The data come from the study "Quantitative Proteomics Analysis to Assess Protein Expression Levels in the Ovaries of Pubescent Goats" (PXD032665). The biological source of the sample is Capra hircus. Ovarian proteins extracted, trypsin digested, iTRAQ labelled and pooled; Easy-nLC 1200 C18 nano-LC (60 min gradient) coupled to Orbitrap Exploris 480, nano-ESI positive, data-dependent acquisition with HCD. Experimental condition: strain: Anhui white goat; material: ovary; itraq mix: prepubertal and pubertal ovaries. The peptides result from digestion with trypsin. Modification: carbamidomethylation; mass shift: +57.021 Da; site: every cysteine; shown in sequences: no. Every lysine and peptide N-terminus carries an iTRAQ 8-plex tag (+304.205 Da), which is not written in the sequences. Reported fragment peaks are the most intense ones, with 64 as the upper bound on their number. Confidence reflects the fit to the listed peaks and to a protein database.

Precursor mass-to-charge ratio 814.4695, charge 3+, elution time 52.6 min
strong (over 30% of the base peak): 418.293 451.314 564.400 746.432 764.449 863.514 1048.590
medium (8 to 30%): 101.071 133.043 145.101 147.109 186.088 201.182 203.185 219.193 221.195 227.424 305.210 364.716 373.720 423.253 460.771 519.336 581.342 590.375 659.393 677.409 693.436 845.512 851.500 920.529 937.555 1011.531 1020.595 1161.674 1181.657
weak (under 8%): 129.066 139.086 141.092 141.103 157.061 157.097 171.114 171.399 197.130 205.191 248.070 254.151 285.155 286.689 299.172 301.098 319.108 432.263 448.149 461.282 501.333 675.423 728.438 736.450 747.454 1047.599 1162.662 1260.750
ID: LTASSVGQIVGLCSAEIK
Reliability: 99%
Elemental formula: C92[13C]14H185N27[15N]2O33S; Backbone bonds with an ion: 15 of 17; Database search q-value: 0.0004; Source protein: Coiled-coil domain-containing protein 93 (CCDC93, A0A8C2R8M8); Species: Capra hircus; Order taken from the database: G11-L12, S14-A15
Fragment annotation:
101.071	imm Q
133.043	imm C(cam)
157.097	int. VG
186.088	int. GQ
248.070	int. CS
285.155	int. VGQ
299.172	int. GQI
305.210	tag ion
418.293	b1
448.149	int. CSAE
451.314	y1
501.333	b2-H2O
519.336	b2
564.400	y2
590.375	b3
659.393	b4-H2O
675.423	y3-H2O
677.409	b4
693.436	y3
736.450	a5
746.432	b5-H2O
747.454	y4-NH3
764.449	b5
845.512	b6-H2O
851.500	y5
863.514	b6
920.529	b7
1011.531	y6
1020.595	a8
1048.590	b8
1161.674	b9
1181.657	y8
1260.750	b10